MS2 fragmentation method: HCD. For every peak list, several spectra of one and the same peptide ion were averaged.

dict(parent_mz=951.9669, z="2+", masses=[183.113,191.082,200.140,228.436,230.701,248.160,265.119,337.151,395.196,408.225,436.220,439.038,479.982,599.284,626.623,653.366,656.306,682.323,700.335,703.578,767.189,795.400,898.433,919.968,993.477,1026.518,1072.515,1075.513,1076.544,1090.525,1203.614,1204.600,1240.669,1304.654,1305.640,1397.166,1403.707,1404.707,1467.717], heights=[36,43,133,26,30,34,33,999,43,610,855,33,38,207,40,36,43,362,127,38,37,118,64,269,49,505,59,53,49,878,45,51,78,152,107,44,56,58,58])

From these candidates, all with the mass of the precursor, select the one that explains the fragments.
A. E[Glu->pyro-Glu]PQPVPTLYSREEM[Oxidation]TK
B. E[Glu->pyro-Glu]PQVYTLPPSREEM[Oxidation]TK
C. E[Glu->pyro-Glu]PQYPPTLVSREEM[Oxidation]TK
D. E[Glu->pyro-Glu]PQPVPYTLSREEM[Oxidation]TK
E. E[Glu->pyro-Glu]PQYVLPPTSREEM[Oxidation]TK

Answer: B

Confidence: 0.98
Fragment ions: 248.160 [y2]; 395.196 [y3]; 993.477 [y8]; 1090.525 [y9]; 1203.614 [y10]; 1304.654 [y11]; 1467.717 [y12]; 337.151 [b3]; 436.220 [b4]; 599.284 [b5]; 700.335 [b6]; 1026.518 [y9-CH4SO]; 1072.515 [y9-H2O]; 1240.669 [y11-CH4SO]; 1403.707 [y12-CH4SO]; 191.082 [b2-H2O]; 682.323 [b6-H2O]; 795.400 [b7-H2O]; 1076.544 [b10-H2O]; 408.225 [a4]; 919.968 [p-CH4SO++]; 265.119 [internal-YT]; 1204.600 [y10 M+1]; 1305.640 [y11 M+1]; 1404.707 [y12-CH4SO M+1]